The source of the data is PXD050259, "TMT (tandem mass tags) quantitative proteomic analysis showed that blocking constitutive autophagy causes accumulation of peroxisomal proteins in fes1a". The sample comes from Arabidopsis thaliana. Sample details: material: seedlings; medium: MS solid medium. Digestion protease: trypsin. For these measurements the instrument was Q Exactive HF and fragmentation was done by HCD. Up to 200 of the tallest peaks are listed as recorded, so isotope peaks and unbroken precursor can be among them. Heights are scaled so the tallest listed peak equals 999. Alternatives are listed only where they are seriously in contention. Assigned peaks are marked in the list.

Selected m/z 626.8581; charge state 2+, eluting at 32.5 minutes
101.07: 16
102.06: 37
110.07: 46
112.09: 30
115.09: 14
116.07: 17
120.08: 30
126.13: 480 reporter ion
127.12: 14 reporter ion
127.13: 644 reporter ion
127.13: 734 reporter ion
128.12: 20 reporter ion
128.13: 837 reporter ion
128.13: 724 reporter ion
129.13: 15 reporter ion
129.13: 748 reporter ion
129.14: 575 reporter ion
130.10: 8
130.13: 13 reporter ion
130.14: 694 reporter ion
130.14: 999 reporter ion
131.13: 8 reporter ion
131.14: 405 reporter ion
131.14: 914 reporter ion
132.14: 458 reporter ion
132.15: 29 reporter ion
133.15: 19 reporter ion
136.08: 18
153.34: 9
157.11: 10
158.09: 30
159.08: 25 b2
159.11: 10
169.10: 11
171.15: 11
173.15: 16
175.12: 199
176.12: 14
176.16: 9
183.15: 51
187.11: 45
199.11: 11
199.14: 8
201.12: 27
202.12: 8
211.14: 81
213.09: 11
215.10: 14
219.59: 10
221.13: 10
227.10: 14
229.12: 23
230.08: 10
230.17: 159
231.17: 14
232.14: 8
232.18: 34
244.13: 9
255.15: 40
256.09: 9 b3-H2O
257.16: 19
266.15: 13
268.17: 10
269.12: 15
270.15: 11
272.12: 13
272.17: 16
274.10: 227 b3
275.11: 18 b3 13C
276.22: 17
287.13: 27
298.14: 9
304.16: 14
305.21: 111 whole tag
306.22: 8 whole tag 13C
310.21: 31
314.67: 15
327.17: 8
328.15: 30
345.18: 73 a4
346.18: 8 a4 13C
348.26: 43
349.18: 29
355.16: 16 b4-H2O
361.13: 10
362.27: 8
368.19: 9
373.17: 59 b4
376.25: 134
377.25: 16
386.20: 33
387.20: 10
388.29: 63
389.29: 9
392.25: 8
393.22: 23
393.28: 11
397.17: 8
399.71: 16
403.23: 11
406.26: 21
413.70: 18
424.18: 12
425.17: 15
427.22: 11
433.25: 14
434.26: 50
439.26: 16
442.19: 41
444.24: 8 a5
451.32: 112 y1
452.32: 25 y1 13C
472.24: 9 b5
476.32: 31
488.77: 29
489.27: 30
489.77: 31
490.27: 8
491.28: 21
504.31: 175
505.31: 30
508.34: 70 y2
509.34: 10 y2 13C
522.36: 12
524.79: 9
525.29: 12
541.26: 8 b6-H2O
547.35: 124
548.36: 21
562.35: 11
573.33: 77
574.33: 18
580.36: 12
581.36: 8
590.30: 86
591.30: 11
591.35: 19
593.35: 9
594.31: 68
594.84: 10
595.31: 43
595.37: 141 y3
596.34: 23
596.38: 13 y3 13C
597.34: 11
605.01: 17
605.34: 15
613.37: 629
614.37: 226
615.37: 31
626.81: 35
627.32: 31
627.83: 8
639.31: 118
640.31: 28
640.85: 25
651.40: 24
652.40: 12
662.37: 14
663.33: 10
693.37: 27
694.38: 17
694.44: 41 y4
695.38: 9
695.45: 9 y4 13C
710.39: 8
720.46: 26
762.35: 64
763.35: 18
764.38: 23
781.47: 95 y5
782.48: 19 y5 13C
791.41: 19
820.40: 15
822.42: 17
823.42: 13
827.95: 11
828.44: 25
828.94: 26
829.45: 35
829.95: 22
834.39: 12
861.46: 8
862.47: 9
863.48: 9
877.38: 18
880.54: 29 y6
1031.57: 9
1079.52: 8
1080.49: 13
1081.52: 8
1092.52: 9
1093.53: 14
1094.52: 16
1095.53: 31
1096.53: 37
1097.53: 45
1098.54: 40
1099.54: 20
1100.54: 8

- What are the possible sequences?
  * TGDVVSVSGK(+304.21): 0.99

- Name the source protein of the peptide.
  (thale cress) hypothetical protein (AT9943_LOCUS3775, A0A7G2E1W3), residues 727 to 736; the same sequence is also encoded elsewhere (other genes: 2).

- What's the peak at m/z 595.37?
  The signal at m/z 595.37 corresponds to y3, namely the last 3 residues (SGK), charge 1+.